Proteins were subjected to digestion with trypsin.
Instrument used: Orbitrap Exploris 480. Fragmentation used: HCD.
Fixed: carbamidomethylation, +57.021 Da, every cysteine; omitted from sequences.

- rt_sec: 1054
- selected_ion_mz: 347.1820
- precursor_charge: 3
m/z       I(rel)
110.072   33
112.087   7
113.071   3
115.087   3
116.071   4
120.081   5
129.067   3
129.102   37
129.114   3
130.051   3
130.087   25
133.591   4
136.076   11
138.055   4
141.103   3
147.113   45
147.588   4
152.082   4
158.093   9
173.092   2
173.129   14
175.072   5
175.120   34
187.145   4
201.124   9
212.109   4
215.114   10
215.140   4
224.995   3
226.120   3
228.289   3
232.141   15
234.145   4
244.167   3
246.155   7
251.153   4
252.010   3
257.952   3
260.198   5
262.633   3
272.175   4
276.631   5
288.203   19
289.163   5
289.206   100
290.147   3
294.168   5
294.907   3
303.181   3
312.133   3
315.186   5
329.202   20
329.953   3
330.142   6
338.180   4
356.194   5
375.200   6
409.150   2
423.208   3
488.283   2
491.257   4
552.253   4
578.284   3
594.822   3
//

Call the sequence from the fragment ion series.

The 3+ precursor ion, m/z 347.1820, has neutral mass 1038.524 Da.

With water plus a proton (19.018) as the starting point, the y ladder from the C-terminus reads:
y1 175.120: +156.102 = R
y2 246.155: +71.035 = A
y3 375.200: +129.045 = E
y4 488.283: +113.083 = L/I
Final y -> MH+: 551.25 = an unread stretch

b-ion series, N-terminus onward, starting at 1.007 (a proton):
b2 294.168: +293.161 = perhaps H + R (order unknown)
b3 423.208: +129.040 = E
b4 552.253: +129.045 = E

From these steps alone: [293.161]EELEAR. Mass does not tell L from I, so L stands for either.

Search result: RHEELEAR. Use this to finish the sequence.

Gap 293.161 -> RH (293.160)
The whole peptide comes to 1038.521 Da, against 1038.524 measured.

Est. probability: 0.99
Assignments: imm H at 110.072 | imm R-17 at 112.087 | a1 at 129.114 | b2^2 at 147.588 | y1-17 at 158.093 | y1 at 175.120 | b3^2 at 212.109 | y2 at 246.155 | b4^2 at 276.631 | b2 at 294.168 | y3 at 375.200 | b3 at 423.208 | y4 at 488.283 | b4 at 552.253